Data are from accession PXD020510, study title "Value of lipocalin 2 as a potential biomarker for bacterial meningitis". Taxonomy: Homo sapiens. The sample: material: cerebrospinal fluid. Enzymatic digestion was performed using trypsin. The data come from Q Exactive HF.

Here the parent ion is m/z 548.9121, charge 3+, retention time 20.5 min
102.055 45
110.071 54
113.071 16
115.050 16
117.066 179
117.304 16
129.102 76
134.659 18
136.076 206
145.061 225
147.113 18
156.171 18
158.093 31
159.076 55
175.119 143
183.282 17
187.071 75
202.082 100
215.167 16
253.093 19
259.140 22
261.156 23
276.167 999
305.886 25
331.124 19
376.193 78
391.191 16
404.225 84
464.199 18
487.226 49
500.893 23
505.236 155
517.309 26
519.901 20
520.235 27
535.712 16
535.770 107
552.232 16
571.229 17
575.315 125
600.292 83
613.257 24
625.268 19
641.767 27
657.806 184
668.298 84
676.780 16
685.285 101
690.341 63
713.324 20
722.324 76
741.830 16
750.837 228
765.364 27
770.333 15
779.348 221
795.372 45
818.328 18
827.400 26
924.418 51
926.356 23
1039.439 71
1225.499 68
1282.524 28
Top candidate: SGGEDESRHDALDTR (99%)
Modifications: none; Calculated monoisotopic mass: 1643.7136 Da; Precursor mass error: +0.6 ppm; Bonds covered: 13 of 14; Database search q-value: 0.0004; Protein match: Disintegrin and metalloproteinase domain-containing protein 22 (ADAM22, Q9P0K1); Protein positions: 59-73; Species: Homo sapiens
Identified fragments:
102.055 45 Imm-E
110.071 54 Imm-H
113.071 16 ?
115.050 16 internal-GG
117.066 179 a2
117.304 16 ?
129.102 76 ?
134.659 18 ?
136.076 206 ?
145.061 225 b2
147.113 18 ?
156.171 18 ?
158.093 31 y1-NH3
159.076 55 internal-GE-CO
175.119 143 y1
183.282 17 ?
187.071 75 internal-GE
202.082 100 b3
215.167 16 ?
253.093 19 internal-HD
259.140 22 y2-NH3
261.156 23 ?
276.167 999 y2
305.886 25 ?
331.124 19 b4
376.193 78 ?
391.191 16 y3
404.225 84 ?
464.199 18 ?
487.226 49 ?
500.893 23 y13³⁺
505.236 155 ?
517.309 26 ?
519.901 20 y14³⁺
520.235 27 y14³⁺ iso1
535.712 16 b10²⁺
535.770 107 y9²⁺
552.232 16 ?
571.229 17 b11²⁺
575.315 125 y5
600.292 83 y10²⁺
613.257 24 ?
625.268 19 ?
641.767 27 ?
657.806 184 y11²⁺
668.298 84 ?
676.780 16 ?
685.285 101 b13²⁺
690.341 63 y6
713.324 20 y12-H2O²⁺
722.324 76 y12²⁺
741.830 16 y13-H2O²⁺
750.837 228 y13²⁺
765.364 27 ?
770.333 15 ?
779.348 221 y14²⁺
795.372 45 ?
818.328 18 b8
827.400 26 y7
924.418 51 ?
926.356 23 ?
1039.439 71 ?
1225.499 68 ?
1282.524 28 ?